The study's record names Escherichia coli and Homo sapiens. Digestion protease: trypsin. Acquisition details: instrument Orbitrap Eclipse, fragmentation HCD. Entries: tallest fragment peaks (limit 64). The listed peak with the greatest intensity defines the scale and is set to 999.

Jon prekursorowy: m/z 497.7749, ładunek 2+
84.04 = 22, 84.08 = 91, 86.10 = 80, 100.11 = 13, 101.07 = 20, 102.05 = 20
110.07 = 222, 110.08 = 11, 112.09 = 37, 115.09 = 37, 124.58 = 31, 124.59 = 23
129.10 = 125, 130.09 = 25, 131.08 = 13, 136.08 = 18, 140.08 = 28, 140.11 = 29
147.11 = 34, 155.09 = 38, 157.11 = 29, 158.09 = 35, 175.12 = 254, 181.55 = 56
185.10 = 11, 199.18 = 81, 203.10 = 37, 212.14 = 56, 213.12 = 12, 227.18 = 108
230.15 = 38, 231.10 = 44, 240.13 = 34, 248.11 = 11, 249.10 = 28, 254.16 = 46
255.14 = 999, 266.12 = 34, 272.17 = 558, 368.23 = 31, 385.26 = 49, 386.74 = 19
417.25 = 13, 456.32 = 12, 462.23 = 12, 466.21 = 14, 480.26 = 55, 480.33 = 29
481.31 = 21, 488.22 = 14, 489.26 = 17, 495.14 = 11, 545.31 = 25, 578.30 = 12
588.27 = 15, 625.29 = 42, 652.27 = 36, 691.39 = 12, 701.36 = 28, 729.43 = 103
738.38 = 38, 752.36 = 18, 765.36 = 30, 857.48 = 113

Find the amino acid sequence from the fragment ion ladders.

Charge 2+ and m/z 497.7749 put the neutral mass of the precursor at 993.535 Da.

y ladder as read from the C-terminus, with water plus a proton (19.018) as the base:
y1 175.12: +156.10 = R
y3 417.25: +242.13 = a gap that could be E + L/I, or K + N
y4 545.31: +128.06 = Q
y? 729.43: +184.12 = a gap that could be A + L/I
y? 857.48: +128.05 = Q
Delta (MH+ - last y): 137.06 = H

b-ion ladder, read starting at the N-terminus, from a single proton (1.007):
b2 266.12: +265.11 = a gap that could be H + Q
b? 578.30: +312.18 = a gap (residues unknown)
b? 691.39: +113.09 = L/I
How far from the last b ion to MH+ minus water? 285.14 = a gap that could be E + R, or V + W

From b 691.39, y 175.12 and the neutral mass: 129.04 = E

From these steps alone: HQ<184.12>QLER. L stands for leucine or isoleucine, which have the same mass.

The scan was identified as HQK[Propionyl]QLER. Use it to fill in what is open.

184.12 Da is K[Propionyl], whose residues add up to 184.121.
Its calculated mass is 993.536 Da, and the precursor gives 993.535.

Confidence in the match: 90%
Ion assignments:
175.12  y(1)
417.25  y(3)
545.31  y(4)
729.43  y(5)
857.48  y(6)
266.12  b(2)
578.30  b(4)
691.39  b(5)
157.11  y(1)-H2O
158.09  y(1)-NH3
248.11  b(2)-H2O
249.10  b(2)-NH3
489.26  parent-NH3 2+
84.04  Imm-E-H2O
86.10  Imm-L/I
101.07  Imm-Q
102.05  Imm-E
110.07  Imm-H
112.09  Imm-R-NH3